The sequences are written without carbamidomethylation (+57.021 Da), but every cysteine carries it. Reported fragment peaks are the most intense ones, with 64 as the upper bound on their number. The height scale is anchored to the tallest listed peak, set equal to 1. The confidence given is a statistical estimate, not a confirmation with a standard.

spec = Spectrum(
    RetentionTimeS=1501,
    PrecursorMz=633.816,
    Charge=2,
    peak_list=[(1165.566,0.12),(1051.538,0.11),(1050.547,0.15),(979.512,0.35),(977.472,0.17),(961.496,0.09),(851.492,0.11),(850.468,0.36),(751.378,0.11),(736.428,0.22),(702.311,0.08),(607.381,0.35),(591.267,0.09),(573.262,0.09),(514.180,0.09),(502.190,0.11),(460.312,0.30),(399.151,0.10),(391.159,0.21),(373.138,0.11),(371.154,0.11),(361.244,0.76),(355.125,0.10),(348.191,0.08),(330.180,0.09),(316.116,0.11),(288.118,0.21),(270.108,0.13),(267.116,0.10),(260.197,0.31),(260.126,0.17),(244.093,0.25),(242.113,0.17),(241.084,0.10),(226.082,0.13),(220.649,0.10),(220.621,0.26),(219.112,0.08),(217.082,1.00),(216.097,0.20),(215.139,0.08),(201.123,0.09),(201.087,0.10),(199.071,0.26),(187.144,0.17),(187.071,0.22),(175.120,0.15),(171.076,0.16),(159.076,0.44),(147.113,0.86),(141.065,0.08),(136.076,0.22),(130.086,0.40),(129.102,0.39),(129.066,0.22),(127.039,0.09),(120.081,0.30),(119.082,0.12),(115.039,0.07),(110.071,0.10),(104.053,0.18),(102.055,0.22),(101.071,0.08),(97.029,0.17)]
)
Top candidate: TGETNDFELLK
Match confidence: 0.85
Formula: C55H87N13O21; Monoisotopic mass: 1265.6139 Da; Matched intensity: 32%; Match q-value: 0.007; Neutral mass: 1265.617 Da
Identified fragments:
imm. E: 102.055
imm. F: 120.081
y(1)-H2O: 129.102
y(1)-NH3: 130.086
b(2)-H2O: 141.065
y(1): 147.113
b(2): 159.076
a(3): 260.126
y(2): 260.197
b(3)-H2O: 270.108
b(3): 288.118
b(4)-H2O: 371.154
y(8)-H2O: 961.496
y(8): 979.512
y(10): 1165.566

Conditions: Protease: trypsin. The measurements used Q Exactive HF as the mass spectrometer and HCD for fragmentation.